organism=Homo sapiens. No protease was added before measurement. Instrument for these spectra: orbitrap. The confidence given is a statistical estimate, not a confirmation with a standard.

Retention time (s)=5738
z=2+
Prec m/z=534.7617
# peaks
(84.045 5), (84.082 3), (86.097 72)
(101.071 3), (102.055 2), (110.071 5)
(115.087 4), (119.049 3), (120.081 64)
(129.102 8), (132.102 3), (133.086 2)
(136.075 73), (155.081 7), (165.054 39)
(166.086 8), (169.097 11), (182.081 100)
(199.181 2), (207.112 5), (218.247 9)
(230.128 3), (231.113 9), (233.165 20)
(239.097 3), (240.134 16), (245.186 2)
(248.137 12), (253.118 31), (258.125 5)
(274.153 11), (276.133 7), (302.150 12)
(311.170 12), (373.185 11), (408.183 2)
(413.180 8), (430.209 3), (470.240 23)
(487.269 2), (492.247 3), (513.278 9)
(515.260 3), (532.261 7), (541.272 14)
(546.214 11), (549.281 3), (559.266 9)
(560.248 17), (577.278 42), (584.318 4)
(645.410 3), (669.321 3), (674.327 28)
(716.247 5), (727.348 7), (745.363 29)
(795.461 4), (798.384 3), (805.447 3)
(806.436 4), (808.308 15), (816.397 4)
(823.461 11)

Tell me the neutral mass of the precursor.
Result 1067.509 Da; calc: (m/z − 1.00728) × 2.

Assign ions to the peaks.
182.081 (y1 +Y), 253.118 (y2 +A), 492.247 (y5 +PAA), 276.133 (b2 +QF), 373.185 (b3 +P), 430.209 (b4 +G), 577.278 (b5 +F), 674.327 (b6 +P), 745.363 (b7 +A), 816.397 (b8 +A), 258.125 (b2-H2O), 413.180 (b4-NH3), 559.266 (b5-H2O), 560.248 (b5-NH3), 727.348 (b7-H2O), 798.384 (b8-H2O), 101.071 (a1), 248.137 (a2), 549.281 (a5), 155.081 (PG internal), 169.097 (PA internal), 240.134 (PAA internal), 302.150 (FPG internal), 311.170 (PAAA internal), 470.240 (PGFPA internal), 541.272 (PGFPAA internal), 84.045 (imm. Q-NH3), 120.081 (imm. F), 136.075 (imm. Y)

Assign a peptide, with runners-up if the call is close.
{"QFPGFPAAAY": "99%"}

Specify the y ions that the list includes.
y1, y2 and y5.

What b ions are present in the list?
b2, b3, b4, b5, b6, b7 and b8.

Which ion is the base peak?
It is y1 at m/z 182.081: the last residue (Y), charge 1+.

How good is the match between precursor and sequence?
The m/z should be 534.7611 in theory, so the error is +1.1 ppm.